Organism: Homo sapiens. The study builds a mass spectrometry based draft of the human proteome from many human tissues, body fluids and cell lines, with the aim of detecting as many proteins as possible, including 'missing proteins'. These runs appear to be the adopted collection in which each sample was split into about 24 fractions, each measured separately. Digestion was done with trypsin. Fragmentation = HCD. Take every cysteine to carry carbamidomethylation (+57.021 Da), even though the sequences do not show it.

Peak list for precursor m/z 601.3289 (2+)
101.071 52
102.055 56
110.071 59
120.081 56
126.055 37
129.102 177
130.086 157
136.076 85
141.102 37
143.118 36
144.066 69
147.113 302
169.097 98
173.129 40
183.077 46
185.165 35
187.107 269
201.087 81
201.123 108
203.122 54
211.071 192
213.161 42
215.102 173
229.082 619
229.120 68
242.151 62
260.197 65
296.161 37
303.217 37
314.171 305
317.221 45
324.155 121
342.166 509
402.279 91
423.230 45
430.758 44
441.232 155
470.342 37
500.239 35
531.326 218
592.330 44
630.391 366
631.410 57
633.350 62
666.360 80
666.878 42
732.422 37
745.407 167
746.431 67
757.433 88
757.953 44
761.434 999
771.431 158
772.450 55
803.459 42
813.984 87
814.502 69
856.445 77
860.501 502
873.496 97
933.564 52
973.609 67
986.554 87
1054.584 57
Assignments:
mz,ion
147.113,y1+
303.217,y2+
402.279,y3+
531.326,y4+
630.391,y5+
761.434,y6+
860.501,y7+
430.758,y7++
229.082,b2+
342.166,b3+
441.232,b4+
129.102,y1-H2O+
130.086,y1-NH3+
211.071,b2-H2O+
324.155,b3-H2O+
423.230,b4-H2O+
144.066,a1+
201.087,a2+
314.171,a3+
592.330,precursor-H2O++
185.165,int LV-CO
201.123,int VE-CO
213.161,int LV
229.120,int VE
102.055,imm E
Rank 1: [+42.0106]-EGLVMVEVRK [highly likely]
PTMs: acetylation on the N-terminus; Error: -8.6 ppm; Backbone bonds with an ion: 8 of 9; Protein's organism: Homo sapiens; Measured neutral mass: 1200.643 Da; Order not fixed by the main ion series: E1-G2